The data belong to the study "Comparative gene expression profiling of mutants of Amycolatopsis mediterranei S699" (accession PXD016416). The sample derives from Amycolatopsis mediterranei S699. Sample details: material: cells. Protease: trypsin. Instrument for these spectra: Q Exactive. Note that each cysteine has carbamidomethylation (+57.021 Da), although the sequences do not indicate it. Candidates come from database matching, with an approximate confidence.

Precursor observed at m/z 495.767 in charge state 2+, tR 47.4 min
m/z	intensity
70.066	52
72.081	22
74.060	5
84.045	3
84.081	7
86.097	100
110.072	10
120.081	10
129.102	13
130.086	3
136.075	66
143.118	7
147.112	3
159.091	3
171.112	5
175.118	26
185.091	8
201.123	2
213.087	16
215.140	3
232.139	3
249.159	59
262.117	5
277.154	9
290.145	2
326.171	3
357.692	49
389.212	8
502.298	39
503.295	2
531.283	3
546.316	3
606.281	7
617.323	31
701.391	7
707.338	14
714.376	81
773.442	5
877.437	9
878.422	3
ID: YLPDLVDR
Confidence: very high, 99%
Alternative assignments: n/a
Calculated mass: 989.5182 Da | Bond coverage: 6 of 7 | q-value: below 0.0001 | Measured neutral mass: 989.519 Da
Marked peaks: 70.066 is imm. P | 72.081 is imm. V | 86.097 is imm. L/I | 136.075 is imm. Y | 175.118 is y1 | 185.091 is int(PD-CO) | 213.087 is int(PD) | 249.159 is a2 | 277.154 is b2 | 290.145 is y2 | 326.171 is int(LPD) | 357.692 is y6++ | 389.212 is y3 | 502.298 is y4 | 617.323 is y5 | 701.391 is b6 | 714.376 is y6